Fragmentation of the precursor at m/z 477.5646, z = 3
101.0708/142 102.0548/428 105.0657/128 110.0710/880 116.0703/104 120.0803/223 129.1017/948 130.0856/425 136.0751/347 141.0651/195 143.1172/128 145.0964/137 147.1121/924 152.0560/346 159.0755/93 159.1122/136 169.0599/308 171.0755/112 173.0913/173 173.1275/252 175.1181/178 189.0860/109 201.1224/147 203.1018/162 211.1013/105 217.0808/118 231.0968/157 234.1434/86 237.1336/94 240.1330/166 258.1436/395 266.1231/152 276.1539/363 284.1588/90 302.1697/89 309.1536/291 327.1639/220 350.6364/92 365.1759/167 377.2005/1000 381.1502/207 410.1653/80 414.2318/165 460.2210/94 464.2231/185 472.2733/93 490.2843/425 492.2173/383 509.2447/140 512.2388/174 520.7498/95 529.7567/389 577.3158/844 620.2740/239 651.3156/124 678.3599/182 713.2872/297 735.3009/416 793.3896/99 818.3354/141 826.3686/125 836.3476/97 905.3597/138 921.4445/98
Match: EGSVHQDTSLTEK (99%)
Modifications: none
Formula: C58H95N17O25
Theoretical neutral mass: 1429.6685 Da
Precursor mass error: +2.4 ppm
Matched intensity: 70%
Cleavages seen: 10 of 12
Source protein: MICOS complex subunit MIC60 (LOC116307369, A0A6P8J1K4)
Observed mass: 1429.672 Da
Order not shown by the fragments: G2-V4
Marked peaks:
ion	m/z
imm(Q)	101.0708
a1	102.0548
imm(H)	110.0710
y1-H2O	129.1017
y1-NH3	130.0856
y1	147.1121
a2	159.0755
b2-H2O	169.0599
internal TS-H2O	171.0755
internal SL-CO	173.1275
internal TS	189.0860
internal SL	201.1224
internal TE-CO	203.1018
internal DT	217.0808
internal TE	231.0968
y4-NH3++	237.1336
y2-H2O	258.1436
internal HQ	266.1231
y2	276.1539
internal TSL-H2O	284.1588
internal TSL	302.1697
y3	377.2005
internal HQD	381.1502
y4-H2O	472.2733
y4	490.2843
b5-H2O	492.2173
y9-H2O++	520.7498
y9++	529.7567
y5	577.3158
b6-H2O	620.2740
y12++	651.3156
y6	678.3599
b7-H2O	735.3009
y7	793.3896
b8-H2O	836.3476
y8	921.4445

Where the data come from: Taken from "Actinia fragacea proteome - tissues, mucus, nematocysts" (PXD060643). The sample was taken from Actinia fragacea. Sample details: extract: SDT buffer protein extract, trypsin digest. Proteolysis was carried out with trypsin. Spectra from Q Exactive HF.